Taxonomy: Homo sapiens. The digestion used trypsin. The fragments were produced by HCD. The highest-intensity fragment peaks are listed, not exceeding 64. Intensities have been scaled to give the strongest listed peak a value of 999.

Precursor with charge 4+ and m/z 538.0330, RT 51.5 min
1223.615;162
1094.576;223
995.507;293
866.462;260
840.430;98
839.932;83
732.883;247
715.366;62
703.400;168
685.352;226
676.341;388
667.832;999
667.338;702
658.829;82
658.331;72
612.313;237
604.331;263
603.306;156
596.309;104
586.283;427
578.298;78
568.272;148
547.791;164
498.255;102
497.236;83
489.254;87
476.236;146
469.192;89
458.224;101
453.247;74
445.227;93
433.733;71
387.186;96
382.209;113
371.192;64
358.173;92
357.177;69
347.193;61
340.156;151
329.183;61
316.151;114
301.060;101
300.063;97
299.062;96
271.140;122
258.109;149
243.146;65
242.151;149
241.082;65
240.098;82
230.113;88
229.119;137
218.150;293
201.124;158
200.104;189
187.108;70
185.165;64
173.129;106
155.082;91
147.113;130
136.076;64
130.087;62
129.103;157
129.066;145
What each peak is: 147.113 y1, 218.150 y2, 347.193 y3, 476.236 y4, 604.331 y5, 703.400 y6, 866.462 y7, 433.733 y7++, 995.507 y8, 498.255 y8++, 1094.576 y9, 547.791 y9++, 1223.615 y10, 612.313 y10++, 676.341 y11++, 732.883 y12++, 839.932 y14++, 129.066 b2, 200.104 b3, 271.140 b4, 358.173 b5, 586.283 b7, 685.352 b8, 129.103 y1-H2O, 130.087 y1-NH3, 201.124 y2-NH3, 329.183 y3-H2O, 458.224 y4-H2O, 489.254 y8-H2O++, 603.306 y10-H2O++, 667.832 y11-NH3++, 453.247 b6-H2O, 568.272 b7-H2O, 667.338 b8-H2O, 243.146 a4, 229.119 int. LD, 230.113 int. AAS, 240.098 int. QE-H2O, 242.151 int. IQ, 258.109 int. QE, 316.151 int. SLD, 357.177 int. QEV, 371.192 int. IQE, 387.186 int. KEE, 136.076 immonium Y, 840.430 y14++ iso1
Rank 1: AGAASLDVIQEVEYVKEEAK
Match probability: 0.99
Molecular formula: C94H153N23O34
Calculated mass: 2148.0950 Da
Explained intensity: 84%
Organism: Homo sapiens
Measured neutral mass: 2148.103 Da
Residues whose order the peaks leave open: A1-G2